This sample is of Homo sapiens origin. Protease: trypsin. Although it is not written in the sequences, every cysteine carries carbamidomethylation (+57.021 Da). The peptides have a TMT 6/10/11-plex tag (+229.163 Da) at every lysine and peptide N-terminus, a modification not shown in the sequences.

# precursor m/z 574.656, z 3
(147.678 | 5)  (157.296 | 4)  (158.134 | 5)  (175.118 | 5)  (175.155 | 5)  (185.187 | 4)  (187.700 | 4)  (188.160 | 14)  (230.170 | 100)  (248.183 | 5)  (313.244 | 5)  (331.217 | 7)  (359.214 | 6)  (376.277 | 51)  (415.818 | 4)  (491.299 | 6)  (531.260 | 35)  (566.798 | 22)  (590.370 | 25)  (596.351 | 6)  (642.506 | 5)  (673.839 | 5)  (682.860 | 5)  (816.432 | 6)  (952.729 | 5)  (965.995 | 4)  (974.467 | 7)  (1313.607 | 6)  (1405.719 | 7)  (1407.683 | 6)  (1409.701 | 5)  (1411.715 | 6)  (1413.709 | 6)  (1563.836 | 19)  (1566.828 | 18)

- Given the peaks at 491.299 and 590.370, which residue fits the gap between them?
  The spacing comes out at 99.071. That corresponds to valine (V), residue mass 99.068.

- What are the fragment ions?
  intact tag at 230.17 | a1 at 331.22 | b1 at 359.21 | y1 at 376.28 | y2 at 491.30 | b3 at 531.26 | b6++ at 566.80 | y3 at 590.37 | y6++ at 596.35 | b8++ at 673.84 | y5-H2O at 816.43

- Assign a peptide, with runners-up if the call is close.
  1. EGDKEDVDK | 99%

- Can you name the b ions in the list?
  b1, b3, b6 and b8.

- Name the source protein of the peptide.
  Aldehyde dehydrogenase 1A1 (ALDH1A1, P00352), residues 54 to 62 (other genes whose proteins hold it: 1).

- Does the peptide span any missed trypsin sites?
  1, namely after K4.

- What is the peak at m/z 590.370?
  For m/z 590.370, the assignment is y3: the last 3 residues (VDK), charge 1+.